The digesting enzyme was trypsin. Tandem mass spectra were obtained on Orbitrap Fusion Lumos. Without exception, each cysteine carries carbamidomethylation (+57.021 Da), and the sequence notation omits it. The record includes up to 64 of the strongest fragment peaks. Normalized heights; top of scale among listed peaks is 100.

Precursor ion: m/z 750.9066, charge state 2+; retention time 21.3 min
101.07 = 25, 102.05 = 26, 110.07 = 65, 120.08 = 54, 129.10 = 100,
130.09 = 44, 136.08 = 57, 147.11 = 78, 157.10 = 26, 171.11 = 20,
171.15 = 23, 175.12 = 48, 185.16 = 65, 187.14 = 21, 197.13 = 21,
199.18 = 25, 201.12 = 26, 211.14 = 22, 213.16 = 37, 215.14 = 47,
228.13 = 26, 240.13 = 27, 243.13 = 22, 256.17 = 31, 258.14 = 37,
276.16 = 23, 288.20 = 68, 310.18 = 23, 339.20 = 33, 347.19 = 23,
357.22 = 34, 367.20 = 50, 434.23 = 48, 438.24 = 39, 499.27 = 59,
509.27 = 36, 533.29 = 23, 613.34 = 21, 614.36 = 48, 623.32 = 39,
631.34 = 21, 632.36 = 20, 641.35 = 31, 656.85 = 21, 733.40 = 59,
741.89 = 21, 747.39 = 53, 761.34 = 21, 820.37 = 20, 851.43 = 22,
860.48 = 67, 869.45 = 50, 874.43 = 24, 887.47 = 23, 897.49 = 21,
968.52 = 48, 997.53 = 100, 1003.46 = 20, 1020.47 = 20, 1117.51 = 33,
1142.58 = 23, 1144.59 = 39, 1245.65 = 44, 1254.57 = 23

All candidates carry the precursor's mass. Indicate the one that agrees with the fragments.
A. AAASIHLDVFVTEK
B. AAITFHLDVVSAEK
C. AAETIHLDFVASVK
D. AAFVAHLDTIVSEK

AAITFHLDVVSAEK, option B. b and y ions matched: 3 for A, 19 for B, 3 for C and 3 for D.

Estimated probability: 99%
Fragment ions: 102.05 imm. E; 110.07 imm. H; 120.08 imm. F; 129.10 y1-H2O; 130.09 y1-NH3; 147.11 y1; 187.14 int IT-CO; 197.13 int IT-H2O; 215.14 int IT; 256.17 b3; 258.14 y2-H2O; 276.16 y2; 339.20 b4-H2O; 347.19 y3; 357.22 b4; 434.23 y4; 499.27 y9++; 533.29 y5; 613.34 b12++; 614.36 y6-H2O; 623.32 y11++; 632.36 y6; 641.35 b6; 741.89 precursor-H2O++; 747.39 y7; 851.43 b8-H2O; 860.48 y8; 869.45 b8; 968.52 b9; 997.53 y9; 1144.59 y10; 1245.65 y11